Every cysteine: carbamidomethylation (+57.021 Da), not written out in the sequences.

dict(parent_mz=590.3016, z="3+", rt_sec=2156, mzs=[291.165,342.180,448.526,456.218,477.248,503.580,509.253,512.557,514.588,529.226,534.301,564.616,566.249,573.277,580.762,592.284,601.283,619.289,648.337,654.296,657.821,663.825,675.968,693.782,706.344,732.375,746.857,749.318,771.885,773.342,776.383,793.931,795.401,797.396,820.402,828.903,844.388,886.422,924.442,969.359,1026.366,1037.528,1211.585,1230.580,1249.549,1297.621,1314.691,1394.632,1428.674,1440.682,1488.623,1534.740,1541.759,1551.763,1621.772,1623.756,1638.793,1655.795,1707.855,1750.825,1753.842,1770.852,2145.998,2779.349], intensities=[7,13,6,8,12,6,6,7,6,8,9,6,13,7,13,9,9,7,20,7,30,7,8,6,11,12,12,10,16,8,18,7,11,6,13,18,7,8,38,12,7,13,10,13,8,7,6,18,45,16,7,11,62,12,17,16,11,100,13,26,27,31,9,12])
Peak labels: y3 at 291.165; y6 at 648.337; y7 at 795.401; y8 at 924.442; y9 at 1037.528; y11++ at 657.821; y12 at 1428.674; y13 at 1541.759; y13+++ at 514.588; y14 at 1655.795; b6 at 732.375; y10-NH3++ at 592.284; NLN internal at 342.180; NLNN internal at 456.218
Rank 1: INLNNYIEFNKDSGK
Confidence in the match: 0.99
Runners-up: -
Modified residues: none; Molecular formula: C78H121N21O26; Backbone bonds with an ion: 9 of 14; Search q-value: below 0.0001; Order taken from the database: N5-Y6, N10-D12, S13-K15

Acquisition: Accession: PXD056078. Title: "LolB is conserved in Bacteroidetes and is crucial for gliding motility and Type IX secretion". Sample species: Flavobacterium johnsoniae. Membranes pelleted by ultracentrifugation, inner membrane solubilized with N-lauroylsarcosine; FASP trypsin digestion; nanoElute2 60 min gradient, C18 25 cm column; timsTOF Pro PASEF; PEAKS label-free quantification. Protein cleavage by trypsin. The mass spectrometer used for acquisition was timsTOF Pro.